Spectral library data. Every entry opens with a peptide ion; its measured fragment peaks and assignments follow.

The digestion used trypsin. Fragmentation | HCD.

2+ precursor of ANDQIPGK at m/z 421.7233
129.102 : 999 = y1-H2O
586.314 : 746
301.187 : 716 = y3
585.311 : 434
685.386 : 426
157.097 : 349
265.150 : 306
147.113 : 294 = y1
529.292 : 266
175.119 : 250
264.648 : 190
130.087 : 187 = y1-NH3
528.290 : 179
742.329 : 161
204.134 : 152 = y2
684.383 : 151
293.660 : 137
141.066 : 118
186.088 : 111 = b2
657.358 : 107 = y6
343.197 : 106
301.120 : 102
159.113 : 101
303.179 : 101
171.149 : 97
120.081 : 94
155.081 : 88
328.173 : 82
169.061 : 81 = b2-NH3
136.076 : 77
293.158 : 74
413.216 : 71
569.288 : 71
414.273 : 69 = y4
244.093 : 66
431.236 : 62
197.128 : 55
328.689 : 53
159.092 : 53
226.118 : 52
655.344 : 52
741.322 : 51
161.092 : 51
570.278 : 50
211.145 : 49
143.082 : 47
127.087 : 47
318.142 : 46
158.093 : 46 = a2
342.697 : 43
519.314 : 42
276.135 : 42
412.146 : 41 = b4-NH3
653.300 : 40
394.138 : 39
189.088 : 38
173.092 : 37
643.280 : 37
771.394 : 37 = y7
656.360 : 37
129.066 : 36
473.283 : 36
404.207 : 35
283.176 : 35 = y3-H2O
Reliability: confident

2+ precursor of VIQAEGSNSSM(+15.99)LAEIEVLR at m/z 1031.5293
1521.755 : 999 = y14
341.221 : 774 = b3
1457.763 : 701 = y14-CH4SO
185.165 : 627 = a2
1177.654 : 617
829.481 : 591 = y7
175.119 : 572 = y1
516.315 : 508 = y4
758.443 : 499 = y6
1650.801 : 433 = y15
1263.662 : 428 = y11
629.400 : 415 = y5
1721.852 : 398 = y16
213.160 : 366 = b2
942.566 : 365 = y8
200.103 : 359 = int. QA
1176.631 : 356 = y10
1657.844 : 354 = y16-CH4SO
1586.809 : 339 = y15-CH4SO
412.256 : 328 = b4
1377.702 : 315 = y12
1464.736 : 300 = y13
288.203 : 300 = y2
329.145 : 285 = int. QAE
1313.702 : 282 = y12-CH4SO
1722.821 : 269
1199.667 : 266 = y11-CH4SO
387.271 : 260 = y3
242.150 : 241 = int. IQ
1112.648 : 237
1658.827 : 231
138.055 : 219
916.452 : 199 = y17-H2O++
1400.749 : 186 = y13-CH4SO
129.102 : 182
1089.604 : 172 = y9
136.076 : 169
541.304 : 145 = b5
120.081 : 141
657.368 : 140
197.128 : 131
296.197 : 129
884.453 : 123
1025.590 : 122
204.087 : 121
147.113 : 120
1013.532 : 117
1115.491 : 116
172.108 : 116 = int. QA-CO
1635.792 : 113
885.440 : 110
1444.735 : 110
1022.460 : 109
155.082 : 108
428.222 : 107
1401.724 : 104
1331.639 : 104
371.195 : 103
1504.747 : 102 = y14-NH3
1633.783 : 97 = y15-NH3
1503.746 : 93 = y14-H2O
187.073 : 91 = int. EG
1005.448 : 91
998.489 : 90
Reliability: confident

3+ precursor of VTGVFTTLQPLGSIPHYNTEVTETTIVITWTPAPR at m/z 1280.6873
1447.768 : 999 = y26++ isotope
1214.128 : 545 = y21++ isotope
1447.270 : 483 = y26++
1040.591 : 376 = y9
1213.629 : 315 = y21++
828.438 : 300 = y7
941.522 : 271 = y8
1502.787 : 267 = y27-NH3++
440.260 : 257 = y4
329.219 : 226 = a4
240.134 : 213 = b3-H2O
258.145 : 203 = b3
541.310 : 191 = y5
1585.868 : 168 = y14
1568.337 : 162 = y28++ isotope
727.391 : 159 = y6
1355.768 : 152 = y12
1742.913 : 150
1669.387 : 146 = y30++ isotope
702.387 : 141
1438.760 : 138 = y26-NH3++
1618.863 : 134
1153.667 : 130 = y10
1254.725 : 127 = y11
357.215 : 126 = b4
405.215 : 121 = int. TGVF
947.525 : 120 = b9
201.124 : 113 = b2
801.453 : 100 = b8-H2O
1684.929 : 99 = y15
1484.826 : 96 = y13
488.251 : 96
688.369 : 93 = b7-H2O
235.119 : 89 = int. PH
138.055 : 89
819.468 : 80 = b8
2029.072 : 80 = y18
120.081 : 80 = immonium F
2030.048 : 79
1502.286 : 79 = y27-H2O++
204.087 : 76
1342.206 : 74 = y24++
504.283 : 73 = b5
929.510 : 72 = b9-H2O
1567.834 : 72 = y28++
2426.239 : 72 = y21
670.359 : 72
1685.906 : 72
1205.122 : 72 = y21-NH3++
129.103 : 71
783.440 : 71
175.120 : 69 = y1
1485.798 : 68
1438.266 : 67 = y26-H2O++
1668.886 : 63 = y30++
476.288 : 62 = a5
948.516 : 62
720.398 : 62
332.161 : 62
272.172 : 61 = y2
848.455 : 61
1308.663 : 60
587.318 : 60 = b6-H2O
841.386 : 60
Reliability: fairly confident

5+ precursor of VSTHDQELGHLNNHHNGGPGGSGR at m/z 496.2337
433.216 : 999 = y5
595.524 : 670
649.966 : 523 = b18+++
595.275 : 506
265.638 : 462 = y6++
644.306 : 460 = y8
376.194 : 374 = y4
758.355 : 363 = y9
129.102 : 335
591.270 : 326
548.503 : 324
548.255 : 314
530.269 : 300 = y6
591.021 : 269
616.942 : 252
687.325 : 227 = y14++
232.140 : 223 = y2
448.209 : 209 = y10++
159.113 : 198 = a2
544.248 : 191 = b10-NH3++
573.766 : 191 = y12++
319.173 : 183 = y3
630.787 : 182 = y13++
684.983 : 175 = y20+++
544.000 : 159
175.119 : 157 = y1
679.313 : 154
862.455 : 149
587.288 : 145 = y7
730.670 : 145 = y21+++
644.624 : 142
640.968 : 133
588.272 : 130
487.717 : 130
573.510 : 128
731.330 : 127
503.221 : 123
504.237 : 120 = y15+++
784.366 : 120 = y16++
147.113 : 118
569.258 : 118
160.090 : 113 = y3++
597.935 : 110
554.250 : 110
742.338 : 109
582.260 : 109
187.108 : 109 = b2
586.766 : 108
239.114 : 101 = int. TH
590.773 : 100
487.272 : 99
574.022 : 97
868.382 : 95
698.273 : 91
728.340 : 91
643.962 : 91
587.932 : 90
780.424 : 90
611.266 : 89
640.637 : 89
678.819 : 88
158.092 : 88 = y1-NH3
635.293 : 87
630.960 : 87 = b17+++
Reliability: confident